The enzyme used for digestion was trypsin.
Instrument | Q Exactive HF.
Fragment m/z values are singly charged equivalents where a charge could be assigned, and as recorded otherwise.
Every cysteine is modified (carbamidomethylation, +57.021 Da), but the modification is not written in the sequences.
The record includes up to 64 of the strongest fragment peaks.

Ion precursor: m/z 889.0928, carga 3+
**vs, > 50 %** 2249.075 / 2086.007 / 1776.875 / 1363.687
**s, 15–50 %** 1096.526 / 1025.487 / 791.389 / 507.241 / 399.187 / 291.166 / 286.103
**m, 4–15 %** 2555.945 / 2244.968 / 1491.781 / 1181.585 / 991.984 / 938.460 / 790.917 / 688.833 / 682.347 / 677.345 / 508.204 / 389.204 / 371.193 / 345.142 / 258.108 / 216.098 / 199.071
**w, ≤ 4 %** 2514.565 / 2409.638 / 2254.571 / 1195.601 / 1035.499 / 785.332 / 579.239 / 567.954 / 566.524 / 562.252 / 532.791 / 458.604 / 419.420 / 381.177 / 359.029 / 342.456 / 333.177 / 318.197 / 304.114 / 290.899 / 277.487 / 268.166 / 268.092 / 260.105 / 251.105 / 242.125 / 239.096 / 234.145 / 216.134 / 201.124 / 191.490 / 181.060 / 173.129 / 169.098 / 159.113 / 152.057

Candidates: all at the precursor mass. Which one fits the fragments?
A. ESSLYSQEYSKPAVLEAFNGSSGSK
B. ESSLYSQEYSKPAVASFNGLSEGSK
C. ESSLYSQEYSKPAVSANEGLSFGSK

Answer: B
Matched b and y ions stand at 11 for A, 16 for B and 12 for C.

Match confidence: 99%
What each peak is:
169.098	int(PA)
173.129	int(SL-CO)
199.071	b2-H2O
201.124	int(SL)
216.098	int(SQ)
216.134	y2-H2O
234.145	y2
251.105	int(YS)
258.108	int(QE)
268.166	int(PAV)
286.103	b3-H2O
291.166	y3
304.114	b3
345.142	int(SQE)
399.187	b4-H2O
507.241	y5
508.204	int(YSQE)
562.252	b5-H2O
677.345	y7
682.347	y14²⁺
791.389	y8
938.460	y9
1025.487	y10
1096.526	y11
1181.585	y22²⁺
1195.601	y12
1363.687	y14
1491.781	y15
2086.007	y20
2249.075	y21